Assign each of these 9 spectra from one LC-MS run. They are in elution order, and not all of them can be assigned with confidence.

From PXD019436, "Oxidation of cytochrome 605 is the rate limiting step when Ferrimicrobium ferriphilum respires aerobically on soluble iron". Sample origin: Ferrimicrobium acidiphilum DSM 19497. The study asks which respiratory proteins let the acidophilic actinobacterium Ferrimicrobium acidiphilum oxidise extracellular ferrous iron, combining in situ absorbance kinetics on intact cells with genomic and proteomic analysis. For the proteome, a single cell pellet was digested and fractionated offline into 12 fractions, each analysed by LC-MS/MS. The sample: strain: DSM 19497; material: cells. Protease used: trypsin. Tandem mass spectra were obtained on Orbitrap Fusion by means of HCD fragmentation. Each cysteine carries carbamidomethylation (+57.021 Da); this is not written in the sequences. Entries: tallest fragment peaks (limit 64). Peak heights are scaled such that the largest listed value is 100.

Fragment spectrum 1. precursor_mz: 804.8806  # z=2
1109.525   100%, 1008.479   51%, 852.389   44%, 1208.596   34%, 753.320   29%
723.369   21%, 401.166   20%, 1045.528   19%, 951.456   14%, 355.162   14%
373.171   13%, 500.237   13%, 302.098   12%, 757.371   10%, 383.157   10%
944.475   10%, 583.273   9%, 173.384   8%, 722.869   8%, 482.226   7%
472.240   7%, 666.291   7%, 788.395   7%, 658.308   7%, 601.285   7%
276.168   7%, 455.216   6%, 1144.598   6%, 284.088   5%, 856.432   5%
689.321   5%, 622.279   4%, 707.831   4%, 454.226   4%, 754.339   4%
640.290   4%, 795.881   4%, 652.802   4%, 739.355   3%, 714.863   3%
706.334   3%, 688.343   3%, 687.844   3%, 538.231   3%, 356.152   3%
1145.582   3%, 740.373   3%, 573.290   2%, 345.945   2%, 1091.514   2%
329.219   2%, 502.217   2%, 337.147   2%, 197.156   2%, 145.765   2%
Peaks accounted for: 276.168 y2, 538.231 y4, 666.291 y5, 753.320 y6, 852.389 y7, 951.456 y8, 1008.479 y9, 1109.525 y10, 1208.596 y11, 302.098 b3, 401.166 b4, 500.237 b5, 601.285 b6, 658.308 b7, 757.371 b8, 856.432 b9, 689.321 y6-CH4SO, 788.395 y7-CH4SO, 944.475 y9-CH4SO, 1045.528 y10-CH4SO, 1091.514 y10-H2O, 1144.598 y11-CH4SO, 284.088 b3-H2O, 383.157 b4-H2O, 482.226 b5-H2O, 583.273 b6-H2O, 640.290 b7-H2O, 739.355 b8-H2O, 373.171 a4, 472.240 a5, 573.290 a6, 795.881 p-H2O²⁺
Best match: EGDVVTGVVSQM[Oxidation]DTR (99%)
Molecular formula: C64H109N19O27S; Precursor error: +0.3 ppm; Backbone bonds with an ion: 10 of 14

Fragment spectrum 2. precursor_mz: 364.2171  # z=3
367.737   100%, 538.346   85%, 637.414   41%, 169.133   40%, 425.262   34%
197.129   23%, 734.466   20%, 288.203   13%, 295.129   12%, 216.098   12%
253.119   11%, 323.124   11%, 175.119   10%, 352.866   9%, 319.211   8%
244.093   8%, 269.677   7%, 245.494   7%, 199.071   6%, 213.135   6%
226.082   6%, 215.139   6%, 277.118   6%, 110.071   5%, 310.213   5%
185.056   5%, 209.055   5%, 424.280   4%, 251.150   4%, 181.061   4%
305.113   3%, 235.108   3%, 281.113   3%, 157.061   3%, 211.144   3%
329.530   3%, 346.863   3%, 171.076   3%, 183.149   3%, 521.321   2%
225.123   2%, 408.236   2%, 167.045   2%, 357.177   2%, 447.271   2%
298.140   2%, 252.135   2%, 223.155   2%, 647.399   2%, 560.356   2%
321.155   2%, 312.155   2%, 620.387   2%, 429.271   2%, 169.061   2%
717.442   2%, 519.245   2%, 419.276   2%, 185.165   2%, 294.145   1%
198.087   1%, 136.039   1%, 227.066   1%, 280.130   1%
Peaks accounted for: 175.119 y1, 288.203 y2, 425.262 y3, 213.135 y3²⁺, 538.346 y4, 269.677 y4²⁺, 637.414 y5, 319.211 y5²⁺, 734.466 y6, 367.737 y6²⁺, 245.494 y6³⁺, 424.280 y7²⁺, 244.093 b2, 357.177 b3, 408.236 y3-NH3, 521.321 y4-NH3, 620.387 y5-NH3, 717.442 y6-NH3, 226.082 b2-H2O, 227.066 b2-NH3, 216.098 a2, 169.133 internal PV-CO, 183.149 internal LP-CO, 197.129 internal PV, 211.144 internal LP, 223.155 internal LH-CO, 251.150 internal LH, 310.213 internal LPV, 447.271 internal PVLH, 560.356 internal PVLHL, 110.071 immonium H
Best match: NELPVLHLR (99%)
Molecular formula: C49H83N15O13; Precursor error: -0.0 ppm; Backbone bonds with an ion: 7 of 8

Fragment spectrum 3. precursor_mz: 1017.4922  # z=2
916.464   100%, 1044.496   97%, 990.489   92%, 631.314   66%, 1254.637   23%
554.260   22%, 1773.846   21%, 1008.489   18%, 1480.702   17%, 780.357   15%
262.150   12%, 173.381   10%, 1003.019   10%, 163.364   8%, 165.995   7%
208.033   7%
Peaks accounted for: 262.150 y2, 554.260 y4, 780.357 y6, 990.489 y8, 631.314 y10²⁺, 916.464 y16²⁺, 1044.496 b10, 1254.637 b12, 1008.489 p-H2O²⁺
Best match: SDLATVADRDPIPEYESR (90%)
Molecular formula: C86H136N24O33; Precursor error: -0.2 ppm; Backbone bonds with an ion: 6 of 17

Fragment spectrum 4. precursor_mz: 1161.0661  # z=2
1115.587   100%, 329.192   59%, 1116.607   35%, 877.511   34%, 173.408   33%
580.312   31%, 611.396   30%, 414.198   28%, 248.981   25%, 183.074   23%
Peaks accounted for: 329.192 y3, 1115.587 y11, 580.312 b7-H2O
Best match: AIAVGADAVM[Oxidation]M[Oxidation]GSPLAAAYEAPGR (60%) / something unlisted (40%)

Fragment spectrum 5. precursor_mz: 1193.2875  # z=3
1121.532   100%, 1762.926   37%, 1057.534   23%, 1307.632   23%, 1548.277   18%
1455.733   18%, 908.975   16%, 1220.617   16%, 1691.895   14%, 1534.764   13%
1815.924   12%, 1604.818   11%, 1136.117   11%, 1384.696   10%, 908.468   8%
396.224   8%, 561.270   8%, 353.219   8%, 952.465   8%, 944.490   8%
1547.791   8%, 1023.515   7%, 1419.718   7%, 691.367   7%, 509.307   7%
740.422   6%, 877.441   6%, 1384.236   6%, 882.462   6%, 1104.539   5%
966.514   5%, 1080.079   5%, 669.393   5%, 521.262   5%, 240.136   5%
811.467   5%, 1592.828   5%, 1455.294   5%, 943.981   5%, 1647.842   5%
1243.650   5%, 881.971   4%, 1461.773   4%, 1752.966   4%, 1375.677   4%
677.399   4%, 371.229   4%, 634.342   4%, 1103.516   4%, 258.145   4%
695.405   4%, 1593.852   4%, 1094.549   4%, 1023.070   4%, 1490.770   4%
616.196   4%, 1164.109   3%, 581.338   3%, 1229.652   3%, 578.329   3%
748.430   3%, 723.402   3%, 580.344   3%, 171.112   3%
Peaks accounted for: 521.262 y5, 634.342 y6, 691.367 y7, 877.441 y8, 1121.532 y10, 561.270 y10²⁺, 1307.632 y12, 1534.764 y14, 1647.842 y15, 1815.924 y17, 908.468 y17²⁺, 943.981 y18²⁺, 1419.718 y28²⁺, 1490.770 y30²⁺, 1547.791 y31²⁺, 171.112 b2, 258.145 b3, 371.229 b4, 669.393 b7, 740.422 b8, 811.467 b9, 1461.773 b16, 1592.828 b17, 1691.895 b18, 1762.926 b19, 881.971 b19²⁺, 1136.117 b24²⁺, 1057.534 y10-CH4SO, 1103.516 y10-H2O, 1375.677 y27-NH3²⁺, 240.136 b3-H2O, 353.219 b4-H2O, 580.344 b6-H2O, 581.338 b6-NH3, 723.402 b8-NH3, 396.224 internal PALN, 509.307 internal PALNL, 908.975 y17²⁺+i, 944.490 y18²⁺+i
Best match: AVSLLNAAAGNGIAHTMVAPALNLSVPM[Oxidation]WGLSGTEK (99%)
Molecular formula: C157H257N43O48S2; Precursor error: -0.7 ppm; Backbone bonds with an ion: 20 of 35

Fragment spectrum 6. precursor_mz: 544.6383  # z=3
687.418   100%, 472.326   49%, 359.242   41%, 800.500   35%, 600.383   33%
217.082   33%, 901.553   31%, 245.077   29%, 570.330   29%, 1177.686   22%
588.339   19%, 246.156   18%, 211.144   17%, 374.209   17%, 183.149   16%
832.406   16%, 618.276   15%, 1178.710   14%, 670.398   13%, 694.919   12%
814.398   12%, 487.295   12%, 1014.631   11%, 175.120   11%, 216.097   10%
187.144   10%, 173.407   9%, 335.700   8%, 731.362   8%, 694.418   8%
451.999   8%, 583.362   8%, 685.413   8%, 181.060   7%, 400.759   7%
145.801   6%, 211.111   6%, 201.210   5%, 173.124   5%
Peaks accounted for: 175.120 y1, 246.156 y2, 359.242 y3, 472.326 y4, 600.383 y5, 687.418 y6, 800.500 y7, 400.759 y7²⁺, 901.553 y8, 1014.631 y9, 1177.686 y10, 694.418 y12²⁺, 245.077 b2, 618.276 b5, 731.362 b6, 832.406 b7, 583.362 y5-NH3, 670.398 y6-NH3, 335.700 y6-NH3²⁺, 685.413 y12-H2O²⁺, 814.398 b7-H2O, 217.082 a2, 183.149 internal PI-CO, 211.144 internal PI, 216.097 internal SQ, 374.209 internal PIY, 487.295 internal PIYL, 588.339 internal PIYLT, 694.919 y12²⁺+i
Best match: DEPIYLTISQLIAR (99%)
Molecular formula: C74H122N18O23; Precursor error: +0.0 ppm; Backbone bonds with an ion: 11 of 13

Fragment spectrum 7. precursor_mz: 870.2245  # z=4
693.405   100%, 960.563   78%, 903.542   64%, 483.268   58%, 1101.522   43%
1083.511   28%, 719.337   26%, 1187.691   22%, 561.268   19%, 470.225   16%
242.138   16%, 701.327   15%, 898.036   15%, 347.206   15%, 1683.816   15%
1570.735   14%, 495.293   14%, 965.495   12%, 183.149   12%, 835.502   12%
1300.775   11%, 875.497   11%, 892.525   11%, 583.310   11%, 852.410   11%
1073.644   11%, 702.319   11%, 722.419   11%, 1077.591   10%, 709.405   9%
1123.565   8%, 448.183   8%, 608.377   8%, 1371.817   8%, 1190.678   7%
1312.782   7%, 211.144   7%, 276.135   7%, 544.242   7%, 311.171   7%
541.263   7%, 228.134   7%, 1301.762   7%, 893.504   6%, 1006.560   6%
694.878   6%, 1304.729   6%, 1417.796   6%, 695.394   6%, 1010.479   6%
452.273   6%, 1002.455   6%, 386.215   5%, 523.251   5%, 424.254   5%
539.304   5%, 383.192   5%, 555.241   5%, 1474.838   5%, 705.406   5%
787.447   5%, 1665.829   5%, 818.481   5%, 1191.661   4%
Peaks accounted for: 386.215 y4, 483.268 y5, 242.138 y5²⁺, 693.405 y7, 347.206 y7²⁺, 903.542 y9, 452.273 y9²⁺, 960.563 y10, 1073.644 y11, 1187.691 y12, 1300.775 y13, 1371.817 y14, 898.036 y18²⁺, 448.183 b4, 561.268 b5, 719.337 b7, 1002.455 b10, 1101.522 b11, 1570.735 b16, 1683.816 b17, 544.242 b5-NH3, 701.327 b7-H2O, 1083.511 b11-H2O, 183.149 internal PL-CO, 211.144 internal PL, 228.134 internal NL, 276.135 internal FQ, 311.171 internal PVN, 383.192 internal PEGV, 424.254 internal IPVN, 470.225 internal PLGSD, 495.293 internal PVNLA, 583.310 internal PLGSDI, 608.377 internal PVNLAI
Best match: GDFQIGTPEGVPLGSDIPVNLAINLGPLPLPPGGR (90%)
Molecular formula: C158H253N41O47; Precursor error: +0.6 ppm; Backbone bonds with an ion: 16 of 34

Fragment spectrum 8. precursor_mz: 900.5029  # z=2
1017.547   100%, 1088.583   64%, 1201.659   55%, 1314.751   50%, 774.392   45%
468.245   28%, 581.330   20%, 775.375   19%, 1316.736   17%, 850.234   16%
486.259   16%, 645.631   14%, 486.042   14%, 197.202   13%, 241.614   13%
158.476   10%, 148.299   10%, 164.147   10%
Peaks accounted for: 1017.547 y9, 1088.583 y10, 1201.659 y11, 1314.751 y12, 486.259 b5, 468.245 b5-H2O, 581.330 b6-H2O
Best match: LDASVLLAPIMGFIDPK (90%)
Molecular formula: C84H138N18O23S; Precursor error: +0.5 ppm; Backbone bonds with an ion: 4 of 16

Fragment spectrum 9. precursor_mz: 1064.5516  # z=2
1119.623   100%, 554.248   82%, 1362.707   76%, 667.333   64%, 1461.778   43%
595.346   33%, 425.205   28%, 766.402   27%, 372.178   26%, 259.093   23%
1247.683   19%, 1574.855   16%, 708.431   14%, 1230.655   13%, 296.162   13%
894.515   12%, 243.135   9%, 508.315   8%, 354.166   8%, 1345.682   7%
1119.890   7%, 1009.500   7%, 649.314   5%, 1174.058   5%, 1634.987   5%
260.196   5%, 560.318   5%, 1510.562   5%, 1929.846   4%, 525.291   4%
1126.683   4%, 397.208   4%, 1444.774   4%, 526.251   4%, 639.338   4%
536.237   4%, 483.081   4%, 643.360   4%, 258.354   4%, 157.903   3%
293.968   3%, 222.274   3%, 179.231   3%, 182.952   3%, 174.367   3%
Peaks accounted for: 260.196 y2, 508.315 y4, 595.346 y5, 708.431 y6, 894.515 y7, 1119.623 y9, 560.318 y9²⁺, 1247.683 y10, 1362.707 y11, 1461.778 y12, 1574.855 y13, 296.162 b3, 425.205 b4, 554.248 b5, 667.333 b6, 766.402 b7, 1230.655 y10-NH3, 1345.682 y11-NH3, 536.237 b5-H2O, 397.208 a4, 526.251 a5, 639.338 a6, 243.135 internal LE, 259.093 internal EE, 354.166 internal LEE-H2O, 372.178 internal LEE
Best match: [Gln->pyro-Glu]-QALEELVDQPQWISTFLK (99%)
Molecular formula: C99H150N22O30; Precursor error: -0.1 ppm; Backbone bonds with an ion: 12 of 17